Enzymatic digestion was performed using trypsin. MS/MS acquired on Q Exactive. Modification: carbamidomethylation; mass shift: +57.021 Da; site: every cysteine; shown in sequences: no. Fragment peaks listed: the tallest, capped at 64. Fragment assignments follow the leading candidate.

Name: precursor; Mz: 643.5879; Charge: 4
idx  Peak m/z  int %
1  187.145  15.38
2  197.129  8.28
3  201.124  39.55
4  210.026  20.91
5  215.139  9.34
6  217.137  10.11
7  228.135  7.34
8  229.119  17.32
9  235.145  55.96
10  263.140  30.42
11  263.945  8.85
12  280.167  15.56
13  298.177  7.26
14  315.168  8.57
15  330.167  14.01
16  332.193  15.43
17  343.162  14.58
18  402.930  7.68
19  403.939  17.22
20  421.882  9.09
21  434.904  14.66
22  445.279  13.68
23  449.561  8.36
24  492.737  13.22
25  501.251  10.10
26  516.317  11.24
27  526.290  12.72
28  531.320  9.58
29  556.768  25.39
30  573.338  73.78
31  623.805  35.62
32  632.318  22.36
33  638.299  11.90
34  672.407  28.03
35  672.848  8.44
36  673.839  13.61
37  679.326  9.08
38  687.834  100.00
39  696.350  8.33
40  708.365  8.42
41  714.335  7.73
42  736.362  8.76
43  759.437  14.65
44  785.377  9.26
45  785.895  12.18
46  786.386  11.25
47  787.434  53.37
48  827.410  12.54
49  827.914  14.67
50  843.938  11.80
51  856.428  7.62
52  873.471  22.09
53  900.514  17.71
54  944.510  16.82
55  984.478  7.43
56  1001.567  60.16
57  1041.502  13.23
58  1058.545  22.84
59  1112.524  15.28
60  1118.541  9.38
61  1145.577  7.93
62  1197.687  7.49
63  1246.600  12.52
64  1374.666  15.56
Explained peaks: {"y3": 332.193, "y4": 445.279, "y5": 516.317, "y6": 573.338, "y7": 672.407, "y8": 787.434, "y9": 900.514, "y10": 1001.567, "y12": 1197.687, "b2": 263.140, "b11": 1118.541, "b12": 1246.600, "b12(2+)": 623.805, "b13": 1374.666, "b13(2+)": 687.834, "b14(2+)": 736.362, "b15(2+)": 785.895, "y2-NH3": 201.124, "y3-NH3": 315.168, "b13-NH3(2+)": 679.326, "b16-H2O(2+)": 827.410, "a2": 235.145, "TL-CO internal": 187.145, "PV internal": 197.129, "TL internal": 215.139, "LN internal": 228.135, "LD internal": 229.119, "PVT-H2O internal": 280.167, "PVT internal": 298.177, "TLD internal": 330.167, "DVGA internal": 343.162, "PVTLD internal": 526.290, "b16-H2O(2+) isotope": 827.914}
Sequences that fit:
1) VYAGADHPHVAQQPVTLDVGALNAK: near certain
Calculated monoisotopic mass: 2570.3241 Da | Precursor error: -0.6 ppm | Bonds covered: 13 of 24 | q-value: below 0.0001 | Neutral mass: 2570.322 Da